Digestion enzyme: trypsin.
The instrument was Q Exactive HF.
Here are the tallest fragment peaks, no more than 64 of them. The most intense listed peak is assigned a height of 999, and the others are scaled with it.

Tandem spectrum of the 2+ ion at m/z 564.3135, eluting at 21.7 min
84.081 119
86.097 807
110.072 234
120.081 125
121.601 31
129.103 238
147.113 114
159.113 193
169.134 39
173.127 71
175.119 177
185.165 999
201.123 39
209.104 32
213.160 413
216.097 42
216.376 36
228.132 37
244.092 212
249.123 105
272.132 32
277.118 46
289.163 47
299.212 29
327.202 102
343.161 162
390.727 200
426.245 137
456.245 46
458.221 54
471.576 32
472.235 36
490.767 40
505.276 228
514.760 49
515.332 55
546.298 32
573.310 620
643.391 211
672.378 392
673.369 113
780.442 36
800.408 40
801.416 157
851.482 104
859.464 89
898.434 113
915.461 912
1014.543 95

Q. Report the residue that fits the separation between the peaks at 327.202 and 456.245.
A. The match is glutamate (E): gap 129.043, residue mass 129.043.

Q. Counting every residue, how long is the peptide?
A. It has 10 residues.

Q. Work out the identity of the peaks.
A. 175.12 -> y1+, 289.16 -> y2+, 573.31 -> y5+, 672.38 -> y6+, 801.42 -> y7+, 915.46 -> y8+, 1014.54 -> y9+, 213.16 -> b2+, 327.20 -> b3+, 456.25 -> b4+, 272.13 -> y2-NH3+, 898.43 -> y8-NH3+, 185.17 -> a2+, 299.21 -> a3+, 216.10 -> internal NE-CO, 228.13 -> internal QV, 244.09 -> internal NE, 343.16 -> internal VNE, 86.10 -> imm. L/I

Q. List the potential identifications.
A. IVNEVGQVNR
P(correct): 99%
Further peaks fit a co-eluting peptide: FEAHQVQIR, 2+, precursor 564.30. Ions: 277.12 -> b2+, 515.33 -> y4+, 643.39 -> y5+, 780.44 -> y6+, 851.48 -> y7+